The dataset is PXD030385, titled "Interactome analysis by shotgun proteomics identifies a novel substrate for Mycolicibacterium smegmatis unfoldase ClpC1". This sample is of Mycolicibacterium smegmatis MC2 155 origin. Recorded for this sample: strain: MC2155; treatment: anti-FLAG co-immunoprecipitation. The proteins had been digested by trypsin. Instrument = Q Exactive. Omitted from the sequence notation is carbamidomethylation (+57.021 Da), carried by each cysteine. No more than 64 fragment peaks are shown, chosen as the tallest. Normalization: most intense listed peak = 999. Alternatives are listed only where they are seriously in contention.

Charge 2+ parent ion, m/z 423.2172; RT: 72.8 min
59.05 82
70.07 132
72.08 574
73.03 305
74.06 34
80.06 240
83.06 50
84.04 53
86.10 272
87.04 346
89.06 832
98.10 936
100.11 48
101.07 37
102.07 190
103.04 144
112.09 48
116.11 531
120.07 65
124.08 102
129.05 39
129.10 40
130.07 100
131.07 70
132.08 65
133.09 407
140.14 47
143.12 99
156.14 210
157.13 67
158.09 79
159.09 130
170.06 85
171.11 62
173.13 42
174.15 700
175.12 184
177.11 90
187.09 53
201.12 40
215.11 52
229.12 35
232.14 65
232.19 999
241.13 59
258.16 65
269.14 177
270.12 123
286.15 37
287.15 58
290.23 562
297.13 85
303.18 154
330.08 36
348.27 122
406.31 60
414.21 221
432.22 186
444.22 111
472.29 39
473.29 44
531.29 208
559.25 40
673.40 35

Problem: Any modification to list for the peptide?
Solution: None to report.

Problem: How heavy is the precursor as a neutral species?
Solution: The calculation (m/z − 1.00728) × 2 returns 844.420 Da.

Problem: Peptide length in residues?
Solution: Residues: 7.

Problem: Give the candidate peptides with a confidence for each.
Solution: QWVEAGR
Probability correct: 0.99

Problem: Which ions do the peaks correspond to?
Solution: 72.08 V immonium; 84.04 E-H2O immonium; 101.07 a1; 112.09 R-NH3 immonium; 158.09 y1-NH3; 159.09 W immonium; 175.12 y1; 215.11 y2-NH3; 232.14 y2; 286.15 y3-NH3; 287.15 a2; 297.13 b2-H2O; 303.18 y3; 414.21 b3; 432.22 y4; 531.29 y5

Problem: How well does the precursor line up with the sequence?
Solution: theoretical_mz=423.2169; error=+0.8 ppm.

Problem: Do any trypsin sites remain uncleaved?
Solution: Zero.

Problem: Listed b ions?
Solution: b3.

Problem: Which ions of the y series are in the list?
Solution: y1, y2, y3, y4 and y5.